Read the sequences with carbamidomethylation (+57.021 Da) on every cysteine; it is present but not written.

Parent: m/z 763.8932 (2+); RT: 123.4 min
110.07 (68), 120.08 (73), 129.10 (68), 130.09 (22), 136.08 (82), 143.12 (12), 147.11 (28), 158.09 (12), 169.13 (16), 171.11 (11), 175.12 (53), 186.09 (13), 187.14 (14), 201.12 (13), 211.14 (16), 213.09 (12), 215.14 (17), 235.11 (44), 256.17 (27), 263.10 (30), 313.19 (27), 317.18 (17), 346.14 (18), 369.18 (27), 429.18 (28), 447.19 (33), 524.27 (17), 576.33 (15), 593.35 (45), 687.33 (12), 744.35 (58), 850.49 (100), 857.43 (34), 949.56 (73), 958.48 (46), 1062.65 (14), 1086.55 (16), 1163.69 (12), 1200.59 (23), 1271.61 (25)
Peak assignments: 175.12: y1 +R, 524.27: y4 +FMA, 687.33: y5 +Y, 744.35: y6 +G, 857.43: y7 +L, 958.48: y8 +T, 1086.55: y9 +Q, 1200.59: y10 +N, 1271.61: y11 +A, 256.17: b3 +GVV, 158.09: y1-NH3, 129.10: a2, 143.12: int(VA-CO), 171.11: int(VA), 186.09: int(AN), 187.14: int(TL-CO), 215.14: int(TL), 120.08: immonium F, 136.08: immonium Y
Best match: GVVANQTLGYFMAR
Assignment confidence: high
Next best: nothing close
Theoretical neutral mass: 1525.7711 Da
Precursor mass error: +0.5 ppm
Matched intensity: 48%
Bonds covered: 9 of 13
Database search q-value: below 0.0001
Observed mass: 1525.772 Da
Probable co-eluting peptide: DFTTLVGTVPHAIR (2+), giving 263.10: b2, 593.35: y5, 850.49: y8, 949.56: y9, 1163.69: y11

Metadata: This sample is of Schistosoma mansoni origin. Conditions of this sample: material: male posterior third (back end); time: adult, 45 days after mouse infection; sex: male. Proteolysis was carried out with trypsin.